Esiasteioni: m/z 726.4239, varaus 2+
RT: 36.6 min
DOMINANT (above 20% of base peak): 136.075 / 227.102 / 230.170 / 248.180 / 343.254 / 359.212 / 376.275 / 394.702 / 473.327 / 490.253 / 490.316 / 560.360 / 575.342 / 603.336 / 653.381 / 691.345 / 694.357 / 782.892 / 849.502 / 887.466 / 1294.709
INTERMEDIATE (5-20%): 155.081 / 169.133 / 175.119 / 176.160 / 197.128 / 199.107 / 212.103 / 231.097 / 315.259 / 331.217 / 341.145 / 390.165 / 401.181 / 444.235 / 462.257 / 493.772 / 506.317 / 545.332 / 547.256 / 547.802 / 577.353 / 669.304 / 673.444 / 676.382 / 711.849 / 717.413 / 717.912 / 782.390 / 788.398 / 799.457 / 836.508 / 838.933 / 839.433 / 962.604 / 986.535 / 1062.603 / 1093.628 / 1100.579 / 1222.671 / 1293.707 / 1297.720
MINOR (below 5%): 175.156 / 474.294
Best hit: [+229.1629]-EMLPVYNK[+229.1629], confident
Formula: C61[13C]8H112N12[15N]2O17S | Bond coverage: 6 of 7 | Species: Oceanidesulfovibrio marinus | Order not shown by the fragments: P4-V5
Peak assignments:
y1 376.275
y2 490.316
y3 653.381
y5 849.502
y7 1093.628
b1 359.212
b2 490.253
b3 603.336
b5 799.457
a1 331.217
a2 462.257
a3 575.342
parent-H2O++ 717.413
parent-NH3++ 717.912
internal PV-CO 169.133
internal PV 197.128
imm Y 136.075
cleaved tag 230.170

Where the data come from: Sample species: Oceanidesulfovibrio marinus. Recorded for this sample: run type: fraction series; strain: CS1; material: cells. The digestion used trypsin. Acquisition: HCD on Q Exactive Plus.